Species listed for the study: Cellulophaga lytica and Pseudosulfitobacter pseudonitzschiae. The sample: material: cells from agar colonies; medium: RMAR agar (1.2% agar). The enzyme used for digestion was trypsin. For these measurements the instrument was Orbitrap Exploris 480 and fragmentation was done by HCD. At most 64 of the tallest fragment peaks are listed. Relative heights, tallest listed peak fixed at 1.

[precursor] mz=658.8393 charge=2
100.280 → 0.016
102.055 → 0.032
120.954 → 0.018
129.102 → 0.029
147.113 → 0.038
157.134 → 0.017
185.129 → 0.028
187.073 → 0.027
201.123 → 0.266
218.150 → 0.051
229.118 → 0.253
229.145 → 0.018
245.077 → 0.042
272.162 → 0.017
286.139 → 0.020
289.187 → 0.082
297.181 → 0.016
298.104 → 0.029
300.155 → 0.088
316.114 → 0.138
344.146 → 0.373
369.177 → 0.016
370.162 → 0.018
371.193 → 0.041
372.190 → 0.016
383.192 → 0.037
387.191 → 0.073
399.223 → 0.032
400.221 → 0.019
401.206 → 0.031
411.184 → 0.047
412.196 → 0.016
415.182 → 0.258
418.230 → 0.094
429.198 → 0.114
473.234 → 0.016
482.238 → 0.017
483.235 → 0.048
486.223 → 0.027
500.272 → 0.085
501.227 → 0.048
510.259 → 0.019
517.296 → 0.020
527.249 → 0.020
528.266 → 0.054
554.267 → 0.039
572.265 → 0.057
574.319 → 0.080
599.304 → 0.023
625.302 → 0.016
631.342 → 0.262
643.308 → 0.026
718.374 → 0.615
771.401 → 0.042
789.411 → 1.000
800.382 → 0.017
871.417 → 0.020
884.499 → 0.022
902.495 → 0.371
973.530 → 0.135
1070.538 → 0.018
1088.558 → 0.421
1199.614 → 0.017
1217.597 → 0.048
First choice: VEDALASGGVEAAK
Match probability: 99%
Formula: C55H93N15O22; Precursor error: +1.6 ppm; Intensity explained: 88%; Bond coverage: 13 of 13; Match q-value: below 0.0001; Protein's organism: Cellulophaga lytica; Residues whose order the peaks leave open: none
Annotated peaks:
y1: 147.113
y2: 218.150
y3: 289.187
y4: 418.230
y5: 517.296
y6: 574.319
y7: 631.342
y8: 718.374
y9: 789.411
y10: 902.495
y11: 973.530
y12: 1088.558
y13: 1217.597
b2: 229.118
b3: 344.146
b4: 415.182
b5: 528.266
b6: 599.304
b9: 800.382
y1-H2O: 129.102
y3-NH3: 272.162
y4-H2O: 400.221
y4-NH3: 401.206
y5-NH3: 500.272
y9-H2O: 771.401
y12-H2O: 1070.538
b5-H2O: 510.259
a2: 201.123
internal AL-CO: 157.134
internal AL: 185.129
internal DA: 187.073
internal ED: 245.077
internal GVE: 286.139
internal EDA-H2O: 298.104
internal DAL: 300.155
internal EDA: 316.114
internal DALA: 371.193
internal EDAL: 429.198
Imm-E: 102.055